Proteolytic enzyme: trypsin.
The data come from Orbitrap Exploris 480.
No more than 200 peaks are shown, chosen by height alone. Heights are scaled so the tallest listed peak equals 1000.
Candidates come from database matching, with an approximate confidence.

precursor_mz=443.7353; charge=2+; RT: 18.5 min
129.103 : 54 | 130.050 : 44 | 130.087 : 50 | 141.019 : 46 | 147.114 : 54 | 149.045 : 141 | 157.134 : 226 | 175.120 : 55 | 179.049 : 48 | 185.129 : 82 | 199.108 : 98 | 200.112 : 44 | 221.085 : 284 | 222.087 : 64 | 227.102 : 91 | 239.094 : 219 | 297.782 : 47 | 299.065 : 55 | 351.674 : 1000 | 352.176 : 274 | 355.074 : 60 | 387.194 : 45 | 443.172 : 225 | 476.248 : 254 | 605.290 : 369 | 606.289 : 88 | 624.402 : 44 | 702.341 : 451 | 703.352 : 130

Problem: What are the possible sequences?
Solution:
1. LAPEEATR | 0.99

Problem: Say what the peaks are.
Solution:
y1 175.120
y4 476.248
y5 605.290
y6 702.341
y6 2+ 351.674
y7 2+ 387.194
b2 185.129
a2 157.134
PE-CO internal 199.108
PE internal 227.102
y6 2+ iso1 352.176
y5 iso1 606.289

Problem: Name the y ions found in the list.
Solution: y1, y4, y5, y6 and y7.

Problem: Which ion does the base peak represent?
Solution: Peak at m/z 351.674, assigned y6 2+: the last 6 residues (PEEATR), charge 2+.

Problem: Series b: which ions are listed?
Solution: b2.

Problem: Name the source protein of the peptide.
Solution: DNA, SC012 (AO090012000083, Q2UDQ1, Aspergillus oryzae), residues 171 to 178.